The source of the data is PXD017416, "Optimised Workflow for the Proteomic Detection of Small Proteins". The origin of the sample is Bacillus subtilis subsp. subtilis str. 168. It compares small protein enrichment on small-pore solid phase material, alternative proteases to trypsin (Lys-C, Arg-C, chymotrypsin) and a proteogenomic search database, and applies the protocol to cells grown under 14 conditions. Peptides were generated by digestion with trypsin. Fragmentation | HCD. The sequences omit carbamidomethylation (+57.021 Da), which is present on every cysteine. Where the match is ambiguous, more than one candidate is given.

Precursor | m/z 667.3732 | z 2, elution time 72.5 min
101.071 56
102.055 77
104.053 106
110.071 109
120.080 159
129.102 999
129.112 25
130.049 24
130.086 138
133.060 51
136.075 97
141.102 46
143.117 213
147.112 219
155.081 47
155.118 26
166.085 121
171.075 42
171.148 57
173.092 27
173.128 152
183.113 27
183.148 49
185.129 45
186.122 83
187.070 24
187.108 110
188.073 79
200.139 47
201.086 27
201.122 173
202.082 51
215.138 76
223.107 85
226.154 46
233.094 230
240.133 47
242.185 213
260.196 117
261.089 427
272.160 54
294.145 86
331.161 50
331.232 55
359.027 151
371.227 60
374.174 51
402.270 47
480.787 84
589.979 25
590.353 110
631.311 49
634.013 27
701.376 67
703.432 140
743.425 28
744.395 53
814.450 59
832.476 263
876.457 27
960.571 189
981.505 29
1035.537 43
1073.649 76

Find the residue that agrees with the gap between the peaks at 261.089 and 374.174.
The observed gap, 113.085, agrees with the residue mass of leucine or isoleucine (L/I), 113.084.

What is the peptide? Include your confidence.
MEIKEISTAALK (0.99)

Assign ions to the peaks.
147.112 y1, 260.196 y2, 331.232 y3, 402.270 y4, 590.353 y6, 703.432 y7, 832.476 y8, 960.571 y9, 480.787 y9^2, 1073.649 y10, 261.089 b2, 374.174 b3, 631.311 b5, 744.395 b6, 129.102 y1-H2O, 130.086 y1-NH3, 242.185 y2-H2O, 233.094 a2, 331.161 STAA internal, 371.227 EIK internal, 102.055 Imm-E, 104.053 Imm-M

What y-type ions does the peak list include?
y1, y2, y3, y4, y6, y7, y8, y9 and y10.

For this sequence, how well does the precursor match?
The m/z calculates to 667.3734, so the error is -0.3 ppm.

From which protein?
Putative sulfurtransferase YtwF (ytwF, O32072), residues 1 to 12.

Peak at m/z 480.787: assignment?
m/z 480.787 is identified as y9^2, representing the last 9 residues (KEISTAALK), charge 2+.